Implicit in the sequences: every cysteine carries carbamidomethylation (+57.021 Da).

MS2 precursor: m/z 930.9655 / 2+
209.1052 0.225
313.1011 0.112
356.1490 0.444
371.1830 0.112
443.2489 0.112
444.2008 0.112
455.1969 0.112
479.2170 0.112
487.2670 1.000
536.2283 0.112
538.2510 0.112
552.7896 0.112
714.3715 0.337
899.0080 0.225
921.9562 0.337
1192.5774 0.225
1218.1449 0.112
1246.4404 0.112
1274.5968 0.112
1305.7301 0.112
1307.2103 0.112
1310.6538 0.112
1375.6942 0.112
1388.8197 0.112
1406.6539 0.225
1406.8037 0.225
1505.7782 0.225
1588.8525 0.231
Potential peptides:
1. AHM[Oxidation]VTLDYTVQVPGTGR | highly likely
Modifications: oxidation on M3
Monoisotopic mass: 1859.9200 Da
Precursor mass error: -1.9 ppm
Explained intensity: 58%
Bonds covered: 7 of 16
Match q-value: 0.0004
Neutral mass: 1859.916 Da
What each peak is: 209.1052 (b2); 356.1490 (b3); 455.1969 (b4); 479.2170 (DYTV internal); 487.2670 (y5); 538.2510 (b5-H2O); 714.3715 (y7); 921.9562 (parent-H2O++); 1192.5774 (y11); 1305.7301 (y12); 1505.7782 (y14)

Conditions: The digesting enzyme was trypsin.